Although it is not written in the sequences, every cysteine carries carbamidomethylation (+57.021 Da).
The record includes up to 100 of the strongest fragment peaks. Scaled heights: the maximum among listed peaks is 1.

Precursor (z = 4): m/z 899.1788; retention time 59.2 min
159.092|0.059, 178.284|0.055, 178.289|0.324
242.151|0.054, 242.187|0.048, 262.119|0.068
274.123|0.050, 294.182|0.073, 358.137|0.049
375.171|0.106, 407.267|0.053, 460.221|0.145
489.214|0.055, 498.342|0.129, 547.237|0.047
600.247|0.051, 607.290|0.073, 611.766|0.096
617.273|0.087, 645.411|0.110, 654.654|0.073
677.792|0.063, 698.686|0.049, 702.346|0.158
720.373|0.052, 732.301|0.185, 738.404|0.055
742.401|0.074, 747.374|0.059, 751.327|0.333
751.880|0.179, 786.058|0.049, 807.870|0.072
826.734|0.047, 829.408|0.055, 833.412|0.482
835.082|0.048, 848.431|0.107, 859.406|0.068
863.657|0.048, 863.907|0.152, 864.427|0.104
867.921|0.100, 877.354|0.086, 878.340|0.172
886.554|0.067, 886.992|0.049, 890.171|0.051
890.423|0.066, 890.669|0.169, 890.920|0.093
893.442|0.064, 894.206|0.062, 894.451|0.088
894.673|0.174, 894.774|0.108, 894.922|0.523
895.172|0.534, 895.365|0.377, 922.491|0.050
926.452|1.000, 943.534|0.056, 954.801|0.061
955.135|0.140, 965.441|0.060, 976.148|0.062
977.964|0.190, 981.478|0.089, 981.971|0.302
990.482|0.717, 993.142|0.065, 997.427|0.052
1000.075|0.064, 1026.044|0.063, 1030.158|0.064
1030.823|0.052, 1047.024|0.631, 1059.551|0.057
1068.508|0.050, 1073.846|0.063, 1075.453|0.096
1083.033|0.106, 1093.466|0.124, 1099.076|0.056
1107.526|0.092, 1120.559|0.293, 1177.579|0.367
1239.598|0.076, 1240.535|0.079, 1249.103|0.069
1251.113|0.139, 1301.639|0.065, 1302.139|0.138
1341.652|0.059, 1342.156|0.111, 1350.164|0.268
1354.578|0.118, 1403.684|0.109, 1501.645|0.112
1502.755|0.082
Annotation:
* 294.182 = y2 +FK
* 407.267 = y3 +L
* 922.491 = y7
* 1059.551 = y8 +H
* 1403.684 = y11 +SEQ
* 702.346 = y11²⁺
* 1502.755 = y12 +V
* 751.880 = y12²⁺
* 833.412 = y13²⁺ +Y
* 926.452 = y14²⁺ +W
* 990.482 = y15²⁺ +Q
* 1047.024 = y16²⁺ +L
* 1120.559 = y17²⁺ +F
* 747.374 = y17³⁺
* 1177.579 = y18²⁺ +N
* 1251.113 = y19²⁺ +F
* 1301.639 = y20²⁺ +T
* 1350.164 = y21²⁺ +P
* 954.801 = y22³⁺ +Y
* 993.142 = y23³⁺ +D
* 1073.846 = y25³⁺ +NQ
* 1107.526 = y26³⁺ +T
* 863.657 = y27⁴⁺ +M
* 274.123 = b3 +AAM
* 375.171 = b4 +T
* 489.214 = b5 +N
* 617.273 = b6 +Q
* 732.301 = b7 +D
* 895.365 = b8 +Y
* 1093.466 = b10 +PT
* 1240.535 = b11 +F
* 1354.578 = b12 +N
* 1501.645 = b13 +F
* 981.478 = y15-H2O²⁺
* 981.971 = y15-NH3²⁺
* 1341.652 = y21-NH3²⁺
* 600.247 = b6-NH3
* 877.354 = b8-H2O
* 878.340 = b8-NH3
* 1075.453 = b10-H2O
* 894.673 = precursor-H2O⁴⁺
* 894.922 = precursor-NH3⁴⁺
* 242.151 = int LQ
* 242.187 = int KL
* 262.119 = int FN
* 358.137 = int NQD
* 460.221 = int PTFN
* 607.290 = int PTFNF
* 720.373 = int PTFNFL
* 159.092 = Imm-W
* 863.907 = y27⁴⁺+i
* 895.172 = precursor-NH3⁴⁺+i
* 955.135 = y22³⁺+i
* 1302.139 = y20²⁺+i
* 1342.156 = y21-NH3²⁺+i
Proposed peptide: AAMTNQDYPTFNFLQWYVSEQHEEEKLFK 99%
PTMs: none; Calculated mass: 3592.6609 Da; Protein match: Bacterial non-heme ferritin (ftnA, P0A9A0); Protein's organism: Escherichia coli; Cleavage: one end was not made by the enzyme; Residues the ladder does not order: S19-Q21, E23-K26, F28-K29

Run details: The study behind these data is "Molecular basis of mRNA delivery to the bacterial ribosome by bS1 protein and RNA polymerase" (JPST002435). The sample originates from Escherichia coli. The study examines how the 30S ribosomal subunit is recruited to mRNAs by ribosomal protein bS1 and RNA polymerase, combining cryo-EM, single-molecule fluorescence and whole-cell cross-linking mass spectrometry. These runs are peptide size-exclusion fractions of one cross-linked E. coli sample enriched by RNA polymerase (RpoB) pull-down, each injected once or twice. Conditions of this sample: fraction: peptide SEC fraction 6. Protein digestion was performed with trypsin. The mass spectrometer used was Orbitrap Fusion Lumos, with HCD as the fragmentation method.